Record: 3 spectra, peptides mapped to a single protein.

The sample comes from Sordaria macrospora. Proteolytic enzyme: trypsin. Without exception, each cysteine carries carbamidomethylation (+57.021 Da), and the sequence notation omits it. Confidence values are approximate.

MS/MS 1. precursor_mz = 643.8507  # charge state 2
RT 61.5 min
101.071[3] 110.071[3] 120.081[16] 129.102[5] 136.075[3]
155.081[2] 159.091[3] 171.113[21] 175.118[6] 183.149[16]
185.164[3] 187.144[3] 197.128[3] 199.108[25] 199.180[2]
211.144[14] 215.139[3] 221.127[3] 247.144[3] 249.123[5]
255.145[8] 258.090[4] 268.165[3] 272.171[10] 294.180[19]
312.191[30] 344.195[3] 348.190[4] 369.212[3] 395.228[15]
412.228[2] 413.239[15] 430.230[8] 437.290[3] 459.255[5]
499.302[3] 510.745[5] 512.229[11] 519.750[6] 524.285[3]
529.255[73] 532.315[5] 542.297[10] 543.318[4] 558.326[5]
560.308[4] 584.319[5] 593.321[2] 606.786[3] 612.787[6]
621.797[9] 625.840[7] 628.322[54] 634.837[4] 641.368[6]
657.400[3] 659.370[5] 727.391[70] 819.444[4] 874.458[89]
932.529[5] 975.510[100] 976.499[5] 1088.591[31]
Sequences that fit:
  TPLTFVVPCPR	high, 99%
Matched peaks:
975.510 y(8)
874.458 y(7)
529.255 y(4)
727.391 y(6)
628.322 y(5)
1088.591 y(9)
312.191 b(3)
199.108 b(2)
171.113 a(2)
294.180 b(3)-H2O
183.149 PL-CO internal
120.081 imm F
395.228 b(4)-H2O
413.239 b(4)
211.144 PL internal
512.229 y(4)-NH3
542.297 b(5)-H2O
272.171 y(2)
255.145 y(2)-NH3
175.118 y(1)
641.368 b(6)-H2O
584.319 y(10)-H2O 2+
532.315 a(5)
659.370 b(6)
249.123 TF internal
558.326 PLTFV internal
560.308 b(5)
348.190 TFV internal
258.090 PC internal
215.139 LT internal
657.400 PLTFVV internal
247.144 FV internal
187.144 LT-CO internal
221.127 TF-CO internal
197.128 VP internal
593.321 y(10) 2+

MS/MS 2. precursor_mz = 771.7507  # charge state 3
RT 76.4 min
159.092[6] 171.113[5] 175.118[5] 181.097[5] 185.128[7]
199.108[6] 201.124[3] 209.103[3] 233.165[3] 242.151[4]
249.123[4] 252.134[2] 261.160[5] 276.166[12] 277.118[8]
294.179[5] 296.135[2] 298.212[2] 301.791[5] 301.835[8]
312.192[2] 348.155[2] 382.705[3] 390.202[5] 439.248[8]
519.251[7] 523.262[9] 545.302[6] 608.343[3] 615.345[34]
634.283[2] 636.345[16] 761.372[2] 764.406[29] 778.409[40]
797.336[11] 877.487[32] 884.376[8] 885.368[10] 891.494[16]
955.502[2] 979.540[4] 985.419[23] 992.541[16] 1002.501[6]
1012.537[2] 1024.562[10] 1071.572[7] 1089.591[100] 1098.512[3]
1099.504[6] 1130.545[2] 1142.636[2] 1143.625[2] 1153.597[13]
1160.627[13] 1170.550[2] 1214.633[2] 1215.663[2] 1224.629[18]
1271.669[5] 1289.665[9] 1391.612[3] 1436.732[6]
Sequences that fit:
  AHSVQIQLFEAPTIYPLETR	fairly high, 90%
Matched peaks:
1089.591 y(9)
778.409 y(6)
615.345 y(5)
877.487 b(8)
764.406 b(7)
1224.629 b(11)
891.494 y(7)
992.541 y(8)
636.345 b(6)
1160.627 y(10)
1153.597 b(10)
276.166 y(2)
1024.562 b(9)
523.262 b(5)
1289.665 y(11)
277.118 FE internal
439.248 b(8) 2+
1071.572 y(9)-H2O
1436.732 y(12)
545.302 y(9) 2+
199.108 PT internal
181.097 PT-H2O internal
390.202 LFE internal
171.113 PT-CO internal
261.160 LF internal
1271.669 y(11)-H2O
175.118 y(1)
294.179 PTI-H2O internal
242.151 QI internal
249.123 FE-CO internal
233.165 LF-CO internal
209.103 b(2)
382.705 b(7) 2+
312.192 PTI internal
296.135 b(3)
348.155 FEA internal
761.372 y(6)-NH3
Probably co-isolated: AILSGPAGGVVGYAITSYDENTR [z=3] - b(2) 185.128, b(3) 298.212, y(4) 519.251, y(6) 797.336, y(7) 884.376, y(8) 985.419

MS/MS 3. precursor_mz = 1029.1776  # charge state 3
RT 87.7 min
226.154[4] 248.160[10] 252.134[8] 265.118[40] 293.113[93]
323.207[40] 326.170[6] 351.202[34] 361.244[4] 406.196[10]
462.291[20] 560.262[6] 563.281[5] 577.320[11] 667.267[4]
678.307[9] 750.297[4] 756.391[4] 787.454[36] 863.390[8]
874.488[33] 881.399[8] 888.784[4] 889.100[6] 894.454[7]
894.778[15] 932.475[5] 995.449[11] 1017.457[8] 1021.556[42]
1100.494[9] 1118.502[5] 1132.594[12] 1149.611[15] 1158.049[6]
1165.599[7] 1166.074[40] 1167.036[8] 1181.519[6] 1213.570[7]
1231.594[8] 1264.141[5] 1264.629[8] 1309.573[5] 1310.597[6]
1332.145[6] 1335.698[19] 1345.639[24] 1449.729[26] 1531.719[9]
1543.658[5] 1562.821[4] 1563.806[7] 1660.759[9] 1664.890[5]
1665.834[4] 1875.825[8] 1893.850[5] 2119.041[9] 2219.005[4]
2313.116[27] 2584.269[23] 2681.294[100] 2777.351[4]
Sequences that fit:
  YELPGPVPDDTTHTINWQFSPIDTLTK	high, 99%
Matched peaks:
293.113 b(2)
1021.556 y(9)
265.118 a(2)
787.454 y(7)
351.202 PGPV internal
874.488 y(8)
2313.116 y(20)-NH3
1449.729 y(12)
462.291 y(4)
1335.698 y(11)
1149.611 y(10)
1132.594 y(10)-NH3
577.320 y(5)
406.196 b(3)
248.160 y(2)
252.134 PGP internal
1332.145 y(24)-NH3 2+
326.170 PID internal
563.281 PGPVPD internal
667.267 PDDTTH internal
361.244 y(3)
1562.821 y(13)
756.391 b(7)

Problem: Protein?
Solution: Nucleoporin POM152 (SMACR_03501, A0A8S8ZKJ1).

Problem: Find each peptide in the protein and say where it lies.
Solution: TPLTFVVPCPR (296-306), YELPGPVPDDTTHTINWQFSPIDTLTK (472-498), AHSVQIQLFEAPTIYPLETR (1073-1092).

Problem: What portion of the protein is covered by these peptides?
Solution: 58/1274 residues (5%).